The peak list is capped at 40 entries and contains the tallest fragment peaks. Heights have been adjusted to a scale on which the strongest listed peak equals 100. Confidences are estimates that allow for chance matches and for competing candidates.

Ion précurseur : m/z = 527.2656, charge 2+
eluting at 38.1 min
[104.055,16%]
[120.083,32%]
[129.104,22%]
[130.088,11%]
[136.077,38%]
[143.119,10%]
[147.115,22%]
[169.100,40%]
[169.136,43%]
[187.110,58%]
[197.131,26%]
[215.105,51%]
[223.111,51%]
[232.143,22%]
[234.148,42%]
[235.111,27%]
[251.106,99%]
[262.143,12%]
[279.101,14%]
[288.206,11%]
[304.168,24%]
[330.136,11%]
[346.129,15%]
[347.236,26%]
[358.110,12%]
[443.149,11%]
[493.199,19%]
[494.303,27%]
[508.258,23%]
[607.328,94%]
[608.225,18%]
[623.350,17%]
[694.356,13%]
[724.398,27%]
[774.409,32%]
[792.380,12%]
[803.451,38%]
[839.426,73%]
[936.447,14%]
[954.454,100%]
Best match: VDDTEFISK - 99%
Modifications: none
Elemental formula: C46H72N10O18
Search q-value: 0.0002
Taxon: Carnobacterium maltaromaticum
Measured neutral mass: 1052.517 Da
Order not shown by the fragments: none
Marked peaks: F immonium at 120.083; y1-18 at 129.104; y1-17 at 130.088; y1 at 147.115; a2 at 187.110; b2 at 215.105; y2 at 234.148; b3 at 330.136; internal DTE at 346.129; y3 at 347.236; internal DTEF at 493.199; y4 at 494.303; y5 at 623.350; y6 at 724.398; y7 at 839.426; y8-18 at 936.447; y8 at 954.454

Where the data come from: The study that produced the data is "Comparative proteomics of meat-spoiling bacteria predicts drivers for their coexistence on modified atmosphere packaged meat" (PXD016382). enzyme=trypsin. The spectra come from Q Exactive HF-X, and fragmentation was by HCD.